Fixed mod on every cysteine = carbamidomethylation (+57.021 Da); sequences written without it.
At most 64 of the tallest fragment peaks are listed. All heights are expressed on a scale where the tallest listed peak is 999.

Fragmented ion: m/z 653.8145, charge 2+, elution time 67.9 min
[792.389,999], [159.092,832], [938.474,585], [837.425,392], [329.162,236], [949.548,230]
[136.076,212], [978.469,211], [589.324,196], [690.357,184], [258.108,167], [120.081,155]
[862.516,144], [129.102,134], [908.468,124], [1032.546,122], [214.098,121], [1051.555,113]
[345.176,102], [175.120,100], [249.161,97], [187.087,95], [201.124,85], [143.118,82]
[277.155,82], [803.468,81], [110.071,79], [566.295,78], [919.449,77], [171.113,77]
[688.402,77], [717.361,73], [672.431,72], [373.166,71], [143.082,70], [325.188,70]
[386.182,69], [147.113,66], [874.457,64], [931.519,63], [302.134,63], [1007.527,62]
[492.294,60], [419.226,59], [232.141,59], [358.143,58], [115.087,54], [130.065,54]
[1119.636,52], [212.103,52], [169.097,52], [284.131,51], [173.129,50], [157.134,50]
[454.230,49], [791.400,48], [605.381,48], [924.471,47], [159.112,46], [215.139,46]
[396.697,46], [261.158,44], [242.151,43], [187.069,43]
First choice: AAWWPEFSANK
Confidence in the match: confident
Chemical formula: C63H83N15O16 | Calculated mass: 1305.6142 Da | Mass error: +0.2 ppm | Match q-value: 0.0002 | Organism: Mus musculus | Observed mass: 1305.614 Da | Order taken from the database: P5-E6, S8-A9
Annotation:
115.087 a(2)
120.081 Imm-F
129.102 y(1)-H2O
143.082 b(2)
147.113 y(1)
159.092 Imm-W
261.158 y(2)
329.162 b(3)
396.697 y(7)^2
419.226 y(4)
566.295 y(5)
792.389 y(7)
978.469 y(8)

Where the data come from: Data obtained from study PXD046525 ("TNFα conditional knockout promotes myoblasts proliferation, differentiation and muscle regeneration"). The specimen is from Mus musculus. Recorded for this sample: material: primary myoblasts; genotype: floxed control (Tnf flox); time: 2 days differentiation; extract: cytoplasmic protein fraction. Protease: trypsin. For these measurements the instrument was Orbitrap Exploris 480 and fragmentation was done by HCD.